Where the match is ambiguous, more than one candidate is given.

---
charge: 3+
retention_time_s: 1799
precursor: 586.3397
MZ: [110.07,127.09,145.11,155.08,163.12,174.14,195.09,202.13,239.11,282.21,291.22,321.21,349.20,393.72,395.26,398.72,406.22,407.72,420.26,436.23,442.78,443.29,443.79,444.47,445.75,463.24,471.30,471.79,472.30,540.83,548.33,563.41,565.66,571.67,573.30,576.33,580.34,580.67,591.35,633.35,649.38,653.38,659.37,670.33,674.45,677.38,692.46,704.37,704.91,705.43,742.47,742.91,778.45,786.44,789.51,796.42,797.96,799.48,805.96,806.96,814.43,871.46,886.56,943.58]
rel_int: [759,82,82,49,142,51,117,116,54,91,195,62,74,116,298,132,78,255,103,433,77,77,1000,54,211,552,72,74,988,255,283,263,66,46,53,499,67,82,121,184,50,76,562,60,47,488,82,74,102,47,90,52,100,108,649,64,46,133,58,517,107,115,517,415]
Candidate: [+144.1021]-GFGGITHGPPEK[+144.1021]K[+144.1021] (0.99)
Modifications: an iTRAQ 4-plex tag on the N-terminus, an iTRAQ 4-plex tag on K12 and an iTRAQ 4-plex tag on K13 | Chemical formula: C72[13C]9H129N20[15N]3O20 | Theoretical neutral mass: 1755.9997 Da | Error: -1.4 ppm | Explained intensity: 82% | Cleavages seen: 12 of 12 | Precursor neutral mass: 1755.997 Da | Order taken from the database: none
What each peak is:
mz,ion
443.79,y5 2+
472.30,y6 2+
110.07,immonium H
789.51,y4
659.37,b6-H2O
463.24,b4
886.56,y5
576.33,b5
677.38,b6
436.23,b8 2+
943.58,y6
395.26,y4 2+
548.33,a5
563.41,y2
407.72,b7 2+
540.83,y7 2+
291.22,y1
398.72,b7-H2O 2+
591.35,y8 2+
195.09,int HG
202.13,b1
871.46,b8
786.44,a7
814.43,b7
704.91,y11 2+
778.45,y12 2+
282.21,y2 2+
145.11,tag ion
580.67,precursor-NH3 3+
127.09,int GP-CO
692.46,y3
406.22,b3
349.20,b2
580.34,precursor-H2O 3+
796.42,b7-H2O
321.21,a2
239.11,int TH
174.14,a1
649.38,a6
155.08,int GP
674.45,y3-H2O
705.43,y11 2+ M+1

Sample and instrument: Species: Homo sapiens. Experimental condition: strain: HCT116; material: cells; health: colorectal cancer; itraq mix: metastatic clone (116, 117) vs non-metastatic parent clone (114, 115). The protease used was trypsin. The mass spectrometer used for acquisition was LTQ Orbitrap Velos.